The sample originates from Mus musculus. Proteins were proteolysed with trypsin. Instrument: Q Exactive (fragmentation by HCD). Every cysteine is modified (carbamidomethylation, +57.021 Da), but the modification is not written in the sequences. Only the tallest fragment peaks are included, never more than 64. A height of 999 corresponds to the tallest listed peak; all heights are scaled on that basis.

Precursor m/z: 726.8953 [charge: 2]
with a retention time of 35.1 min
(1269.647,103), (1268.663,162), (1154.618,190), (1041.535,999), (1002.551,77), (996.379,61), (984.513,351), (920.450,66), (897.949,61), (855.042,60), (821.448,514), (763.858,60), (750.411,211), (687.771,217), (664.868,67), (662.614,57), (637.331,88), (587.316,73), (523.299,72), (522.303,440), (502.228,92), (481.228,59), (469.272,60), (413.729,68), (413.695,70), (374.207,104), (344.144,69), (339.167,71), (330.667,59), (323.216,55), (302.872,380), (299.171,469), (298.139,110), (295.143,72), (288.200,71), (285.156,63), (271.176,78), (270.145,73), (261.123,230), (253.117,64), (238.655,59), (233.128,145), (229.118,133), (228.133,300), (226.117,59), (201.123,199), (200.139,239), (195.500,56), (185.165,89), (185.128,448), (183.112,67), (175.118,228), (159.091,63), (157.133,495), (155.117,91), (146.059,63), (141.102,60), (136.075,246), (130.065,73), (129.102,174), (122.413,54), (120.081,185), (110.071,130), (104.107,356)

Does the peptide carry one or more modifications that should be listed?
No reportable modification.

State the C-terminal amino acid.
Arginine, i.e. R.

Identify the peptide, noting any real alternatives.
ALNLGYALDYALR 99%

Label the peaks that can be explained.
m/z 1041.535: y9
m/z 821.448: y7
m/z 157.133: a2
m/z 299.171: b3
m/z 185.128: b2
m/z 522.303: y4
m/z 984.513: y8
m/z 228.133: int LN
m/z 136.075: imm. Y
m/z 200.139: int LN-CO
m/z 175.118: y1
m/z 750.411: y6
m/z 201.123: int LD-CO
m/z 1154.618: y10
m/z 1268.663: y11
m/z 229.118: int LD
m/z 637.331: y5
m/z 271.176: a3
m/z 288.200: y2
m/z 285.156: int NLG
m/z 469.272: b5

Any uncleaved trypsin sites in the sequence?
None.

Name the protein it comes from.
Collagen alpha-3(VI) chain (Col6a3, E9PWQ3), residues 912 to 924.

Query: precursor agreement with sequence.
theoretical_mz=726.8959; error=-0.8 ppm.

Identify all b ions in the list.
b2, b3 and b5.